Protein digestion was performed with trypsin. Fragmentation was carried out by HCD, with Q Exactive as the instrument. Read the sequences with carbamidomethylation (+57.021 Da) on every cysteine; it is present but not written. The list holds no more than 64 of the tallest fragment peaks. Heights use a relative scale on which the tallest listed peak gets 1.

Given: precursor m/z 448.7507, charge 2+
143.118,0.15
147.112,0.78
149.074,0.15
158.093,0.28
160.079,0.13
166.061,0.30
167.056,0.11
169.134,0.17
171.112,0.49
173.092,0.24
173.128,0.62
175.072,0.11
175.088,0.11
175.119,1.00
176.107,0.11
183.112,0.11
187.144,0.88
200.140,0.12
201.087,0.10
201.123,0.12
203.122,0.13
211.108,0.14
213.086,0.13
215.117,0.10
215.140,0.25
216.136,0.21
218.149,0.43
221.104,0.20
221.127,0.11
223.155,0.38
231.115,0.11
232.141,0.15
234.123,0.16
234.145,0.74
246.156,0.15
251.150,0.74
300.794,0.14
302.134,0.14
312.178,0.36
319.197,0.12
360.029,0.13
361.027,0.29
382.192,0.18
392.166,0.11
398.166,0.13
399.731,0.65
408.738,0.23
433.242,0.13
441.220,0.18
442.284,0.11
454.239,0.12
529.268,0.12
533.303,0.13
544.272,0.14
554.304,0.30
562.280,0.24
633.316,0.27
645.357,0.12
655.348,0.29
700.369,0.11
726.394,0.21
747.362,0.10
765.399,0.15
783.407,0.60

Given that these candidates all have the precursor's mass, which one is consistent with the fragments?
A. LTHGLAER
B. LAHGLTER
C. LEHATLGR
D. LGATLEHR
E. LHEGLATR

Answer D: LGATLEHR.

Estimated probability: 99%
Annotation: a2 143.118, y1-NH3 158.093, b2 171.112, y1 175.119, y2 312.178, y3 441.220, y4 554.304, y5 655.348, y6 726.394, y7-H2O 765.399, y7 783.407